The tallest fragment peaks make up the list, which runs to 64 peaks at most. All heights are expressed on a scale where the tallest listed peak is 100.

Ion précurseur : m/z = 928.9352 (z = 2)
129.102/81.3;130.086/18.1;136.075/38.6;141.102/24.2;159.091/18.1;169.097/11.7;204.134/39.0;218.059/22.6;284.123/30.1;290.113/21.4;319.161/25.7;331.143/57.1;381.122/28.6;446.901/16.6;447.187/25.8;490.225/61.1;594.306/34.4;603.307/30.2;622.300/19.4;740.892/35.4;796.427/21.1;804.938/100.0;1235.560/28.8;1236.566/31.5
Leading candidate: KYC[+57.0215]GLPGEYWLGNDK[+57.0215] (0.25); else KYC[+57.0215]GLPGEYWLGND[+57.0215]K (0.15)
Precursor neutral mass: 1855.856 Da
Ion assignments, taking the likeliest candidate: y1 +K[+57.0215] (204.134); y2 +D (319.161); y4 +GN (490.225); y5 +L (603.307); y10 (1235.560); b5 (622.300); a5 (594.306); PGE internal (284.123); C[+57.0215]GL internal (331.143); YC[+57.0215]G internal (381.122); PGEY internal (447.187); imm(Y) (136.075); imm(W) (159.091); y10 M+1 (1236.566)

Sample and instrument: The sample material stems from Mus musculus. Sample conditions: strain: CD1; material: plasma; extract: heparin-bound fraction; health: normal pancreas. The proteins had been digested by trypsin. For these measurements the instrument was Q Exactive.